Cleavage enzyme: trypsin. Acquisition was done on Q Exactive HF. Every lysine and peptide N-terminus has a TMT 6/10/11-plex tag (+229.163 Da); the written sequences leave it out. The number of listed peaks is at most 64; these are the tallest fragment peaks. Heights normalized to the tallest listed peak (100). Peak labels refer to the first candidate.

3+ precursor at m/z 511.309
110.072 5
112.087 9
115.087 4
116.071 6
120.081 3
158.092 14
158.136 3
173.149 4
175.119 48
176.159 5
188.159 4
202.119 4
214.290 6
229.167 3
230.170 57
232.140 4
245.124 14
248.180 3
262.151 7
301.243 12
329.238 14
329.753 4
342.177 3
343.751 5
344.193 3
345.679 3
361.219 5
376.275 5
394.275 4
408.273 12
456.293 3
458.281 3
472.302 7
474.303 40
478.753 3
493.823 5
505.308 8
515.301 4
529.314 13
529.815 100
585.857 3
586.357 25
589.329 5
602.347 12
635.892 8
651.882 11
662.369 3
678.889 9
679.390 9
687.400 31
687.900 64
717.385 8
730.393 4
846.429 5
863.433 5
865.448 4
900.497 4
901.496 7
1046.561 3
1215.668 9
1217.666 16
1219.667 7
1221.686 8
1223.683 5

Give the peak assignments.
175.119 = y1, 262.151 = y2, 361.219 = y3, 474.303 = y4, 589.329 = y5, 717.385 = y6, 846.429 = y7, 602.347 = y8++, 329.238 = b1, 343.751 = b2++, 408.273 = b3++, 472.302 = b4++, 529.815 = b5++, 586.357 = b6++, 635.892 = b7++, 158.092 = y1-NH3, 245.124 = y2-NH3, 344.193 = y3-NH3, 456.293 = y4-H2O, 301.243 = a1, 505.308 = precursor-H2O+++, 730.393 = int(KEQD), 112.087 = Imm-R-NH3, 230.170 = whole tag

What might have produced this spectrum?
- VKEQDLVSR | firm